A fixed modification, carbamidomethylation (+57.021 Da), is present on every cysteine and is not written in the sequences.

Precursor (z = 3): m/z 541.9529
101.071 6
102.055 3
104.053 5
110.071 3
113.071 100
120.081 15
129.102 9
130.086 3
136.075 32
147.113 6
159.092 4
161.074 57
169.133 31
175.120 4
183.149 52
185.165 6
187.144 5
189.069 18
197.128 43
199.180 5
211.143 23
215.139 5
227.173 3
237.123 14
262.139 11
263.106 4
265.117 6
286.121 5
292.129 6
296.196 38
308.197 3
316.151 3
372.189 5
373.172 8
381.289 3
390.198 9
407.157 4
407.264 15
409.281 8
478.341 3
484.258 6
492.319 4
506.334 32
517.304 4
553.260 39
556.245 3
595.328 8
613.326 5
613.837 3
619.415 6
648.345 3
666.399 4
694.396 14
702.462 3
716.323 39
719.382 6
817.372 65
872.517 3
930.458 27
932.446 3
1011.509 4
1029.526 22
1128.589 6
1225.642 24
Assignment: GMPIPVVITYYQDK
Est. probability: 99%
Runners-up: n/a
Modifications: none
Molecular formula: C76H118N16O21S
Calculated monoisotopic mass: 1622.8378 Da
Bonds covered: 12 of 13
Annotation: 101.071 -> imm(Q), 104.053 -> imm(M), 129.102 -> y1-H2O, 130.086 -> y1-NH3, 136.075 -> imm(Y), 147.113 -> y1, 161.074 -> a2, 169.133 -> PV-CO internal, 183.149 -> PI-CO internal, 187.144 -> IT-CO internal, 189.069 -> b2, 197.128 -> PV internal, 211.143 -> PI internal, 215.139 -> IT internal, 237.123 -> TY-CO internal, 262.139 -> y2, 265.117 -> TY internal, 286.121 -> b3, 292.129 -> YQ internal, 296.196 -> PVV internal, 308.197 -> PIP internal, 372.189 -> y3-H2O, 373.172 -> y3-NH3, 390.198 -> y3, 407.157 -> YQD internal, 407.264 -> PIPV internal, 409.281 -> IPVV internal, 506.334 -> PIPVV internal, 553.260 -> y4, 595.328 -> b6, 613.326 -> y10++, 619.415 -> PIPVVI internal, 666.399 -> a7, 694.396 -> b7, 716.323 -> y5, 817.372 -> y6, 930.458 -> y7, 1011.509 -> y8-H2O, 1029.526 -> y8, 1128.589 -> y9, 1225.642 -> y10

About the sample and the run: Enzyme: trypsin. For these measurements the instrument was Orbitrap Exploris 480 and fragmentation was done by HCD.